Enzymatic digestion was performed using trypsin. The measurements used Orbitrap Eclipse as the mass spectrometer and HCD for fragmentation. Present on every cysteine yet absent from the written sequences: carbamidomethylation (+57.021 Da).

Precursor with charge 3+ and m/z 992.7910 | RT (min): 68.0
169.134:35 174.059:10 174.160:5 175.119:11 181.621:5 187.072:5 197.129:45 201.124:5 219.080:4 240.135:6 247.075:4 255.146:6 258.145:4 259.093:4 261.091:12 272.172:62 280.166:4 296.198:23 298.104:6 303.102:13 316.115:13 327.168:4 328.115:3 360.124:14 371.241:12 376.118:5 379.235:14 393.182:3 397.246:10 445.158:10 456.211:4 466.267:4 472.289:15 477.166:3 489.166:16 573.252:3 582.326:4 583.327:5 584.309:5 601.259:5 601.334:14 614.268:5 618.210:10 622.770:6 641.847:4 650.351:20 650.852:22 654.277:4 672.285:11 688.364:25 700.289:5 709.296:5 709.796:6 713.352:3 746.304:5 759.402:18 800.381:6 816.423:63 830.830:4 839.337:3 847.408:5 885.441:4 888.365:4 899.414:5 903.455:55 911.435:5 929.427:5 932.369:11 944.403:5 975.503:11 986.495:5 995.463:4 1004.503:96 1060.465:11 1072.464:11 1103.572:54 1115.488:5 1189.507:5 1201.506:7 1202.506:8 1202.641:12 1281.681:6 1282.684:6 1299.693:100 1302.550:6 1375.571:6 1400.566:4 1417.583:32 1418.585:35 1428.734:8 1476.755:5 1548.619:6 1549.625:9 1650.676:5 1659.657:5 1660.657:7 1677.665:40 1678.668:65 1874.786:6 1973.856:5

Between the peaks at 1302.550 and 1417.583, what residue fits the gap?
The difference is 115.033, which corresponds to aspartate (D), residue mass 115.027.

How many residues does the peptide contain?
A total of 27 residues.

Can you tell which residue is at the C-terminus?
Arginine, i.e. R.

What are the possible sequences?
* (+42.01)-MEGEEKPTQETDMEPVVTSGASETVPR	99%

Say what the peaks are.
internal PV-CO: 169.134
b1: 174.059
y1: 175.119
internal EG: 187.072
internal PV: 197.129
internal VT: 201.124
internal DM-CO: 219.080
internal EK-H2O: 240.135
internal DM: 247.075
y2-NH3: 255.146
internal EK: 258.145
internal EE: 259.093
internal ME: 261.091
y2: 272.172
internal PVV: 296.198
internal EGE-H2O: 298.104
b2: 303.102
internal EGE: 316.115
internal PTQ: 327.168
b3: 360.124
y3: 371.241
internal DME: 376.118
internal PVVT: 397.246
internal EGEE: 445.158
internal PTQE: 456.211
y4: 472.289
internal ETDM: 477.166
b4: 489.166
y5-H2O: 583.327
y5-NH3: 584.309
b10^2+: 601.259
y5: 601.334
b5: 618.210
y13^2+: 650.351
y13^2+ isotope: 650.852
internal PTQETD: 672.285
y6: 688.364
b12-H2O^2+: 700.289
b12^2+: 709.296
b12^2+ isotope: 709.796
b6: 746.304
y7: 759.402
y8: 816.423
b14-NH3^2+: 830.830
b14^2+: 839.337
y9-H2O: 885.441
y9: 903.455
b8: 944.403
y10-H2O: 986.495
y10: 1004.503
b9: 1072.464
y11: 1103.572
b10: 1201.506
b10 isotope: 1202.506
y12: 1202.641
y13-H2O: 1281.681
y13-H2O isotope: 1282.684
y13: 1299.693
b11: 1302.550
b12-NH3: 1400.566
b12: 1417.583
b12 isotope: 1418.585
y14: 1428.734
b13: 1548.619
b13 isotope: 1549.625
b14-H2O: 1659.657
b14-H2O isotope: 1660.657
b14: 1677.665
b14 isotope: 1678.668

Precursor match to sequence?
The m/z calculates to 992.7865, so the error is +4.6 ppm.

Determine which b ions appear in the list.
b1, b2, b3, b4, b5, b6, b8, b9, b10, b11, b12, b13 and b14.

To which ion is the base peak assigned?
At m/z 1299.693: y13, corresponding to the last 13 residues (PVVTSGASETVPR), charge 1+.